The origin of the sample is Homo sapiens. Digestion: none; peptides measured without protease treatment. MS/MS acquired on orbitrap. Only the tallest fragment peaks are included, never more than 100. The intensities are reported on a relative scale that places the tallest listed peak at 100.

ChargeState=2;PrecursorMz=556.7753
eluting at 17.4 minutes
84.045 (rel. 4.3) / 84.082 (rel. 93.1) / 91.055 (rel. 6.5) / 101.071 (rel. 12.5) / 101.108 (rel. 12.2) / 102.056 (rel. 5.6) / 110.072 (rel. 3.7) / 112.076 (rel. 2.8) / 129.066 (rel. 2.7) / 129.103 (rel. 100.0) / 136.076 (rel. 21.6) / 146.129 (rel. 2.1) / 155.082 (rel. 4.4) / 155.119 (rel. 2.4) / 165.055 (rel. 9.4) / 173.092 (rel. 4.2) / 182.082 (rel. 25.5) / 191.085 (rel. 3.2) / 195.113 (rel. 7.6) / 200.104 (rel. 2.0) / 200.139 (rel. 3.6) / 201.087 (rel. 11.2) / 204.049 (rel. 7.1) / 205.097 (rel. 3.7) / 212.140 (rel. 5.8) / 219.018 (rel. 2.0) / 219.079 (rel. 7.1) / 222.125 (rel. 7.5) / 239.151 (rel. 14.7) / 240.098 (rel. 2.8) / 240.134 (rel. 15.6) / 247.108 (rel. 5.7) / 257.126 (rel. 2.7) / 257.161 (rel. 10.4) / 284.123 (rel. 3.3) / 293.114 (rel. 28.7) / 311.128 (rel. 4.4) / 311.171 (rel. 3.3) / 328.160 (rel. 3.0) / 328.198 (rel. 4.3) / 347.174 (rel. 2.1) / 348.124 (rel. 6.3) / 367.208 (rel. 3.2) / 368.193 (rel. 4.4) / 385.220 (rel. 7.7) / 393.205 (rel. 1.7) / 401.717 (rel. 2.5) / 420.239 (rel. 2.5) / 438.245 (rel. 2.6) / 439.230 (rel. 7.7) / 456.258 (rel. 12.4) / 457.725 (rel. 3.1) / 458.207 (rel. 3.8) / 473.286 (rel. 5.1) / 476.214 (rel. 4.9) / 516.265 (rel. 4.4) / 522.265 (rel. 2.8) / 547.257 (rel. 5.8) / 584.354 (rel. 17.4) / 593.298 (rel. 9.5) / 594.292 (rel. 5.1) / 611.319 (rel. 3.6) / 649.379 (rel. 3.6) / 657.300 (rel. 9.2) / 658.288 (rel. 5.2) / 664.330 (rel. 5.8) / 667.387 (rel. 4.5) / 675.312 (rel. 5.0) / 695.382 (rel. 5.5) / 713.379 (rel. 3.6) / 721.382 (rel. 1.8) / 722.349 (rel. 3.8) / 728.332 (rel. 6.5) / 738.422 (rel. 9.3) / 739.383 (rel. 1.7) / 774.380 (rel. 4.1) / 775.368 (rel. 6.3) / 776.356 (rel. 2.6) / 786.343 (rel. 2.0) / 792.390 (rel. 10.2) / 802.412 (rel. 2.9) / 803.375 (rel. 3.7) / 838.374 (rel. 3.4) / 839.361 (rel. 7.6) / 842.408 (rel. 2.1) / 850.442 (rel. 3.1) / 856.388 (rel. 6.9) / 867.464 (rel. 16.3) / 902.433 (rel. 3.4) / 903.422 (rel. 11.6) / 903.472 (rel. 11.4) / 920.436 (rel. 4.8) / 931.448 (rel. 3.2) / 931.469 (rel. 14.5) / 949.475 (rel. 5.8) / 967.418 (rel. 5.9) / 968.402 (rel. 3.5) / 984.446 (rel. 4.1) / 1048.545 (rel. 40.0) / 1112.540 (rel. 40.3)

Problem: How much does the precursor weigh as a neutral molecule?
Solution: Evaluating 2 × (m/z − 1.00728) gives 1111.536 Da.

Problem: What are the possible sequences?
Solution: KQQAKM[+15.9949]AEY, confident, 99%

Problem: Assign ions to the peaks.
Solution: 84.05 -> immonium E-H2O | 84.08 -> immonium K-NH3 | 101.07 -> immonium Q | 101.11 -> a1 | 102.06 -> immonium E | 136.08 -> immonium Y | 182.08 -> y1 | 239.15 -> b2-H2O | 240.13 -> b2-NH3 | 257.16 -> b2 | 293.11 -> y2-H2O | 311.13 -> y2 | 328.16 -> internal-QQA | 328.20 -> internal-QAK | 347.17 -> internal-AKM[+15.9949] | 348.12 -> internal-M[+15.9949]AE | 367.21 -> b3-H2O | 368.19 -> b3-NH3 | 385.22 -> b3 | 393.21 -> b7-NH3 2+ | 401.72 -> b7 2+ | 438.25 -> b4-H2O | 439.23 -> b4-NH3 | 456.26 -> b4 | 457.73 -> b8-NH3 2+ | 584.35 -> b5 | 593.30 -> y5-CH4SO | 657.30 -> y5 | 664.33 -> y6-CH4SO | 667.39 -> b6-CH4SO | 713.38 -> b6-H2O | 728.33 -> y6 | 792.39 -> y7-CH4SO | 838.37 -> y7-H2O | 839.36 -> y7-NH3 | 856.39 -> y7 | 903.47 -> a8 | 931.47 -> b8 | 967.42 -> y8-NH3 | 984.45 -> y8 | 1112.54 -> p

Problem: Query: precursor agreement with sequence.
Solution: theoretical_mz=556.7739; error=+2.6 ppm.

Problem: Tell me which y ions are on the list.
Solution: y1, y2, y5, y6, y7 and y8.

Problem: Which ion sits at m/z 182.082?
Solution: mz=182.082; ion=y1; description=the last residue (Y), charge 1+

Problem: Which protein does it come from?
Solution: 1-phosphatidylinositol 4,5-bisphosphate phosphodiesterase beta-1 (PLCB1, Q9NQ66), residues 419 to 427; number of other genes with the same peptide: 1.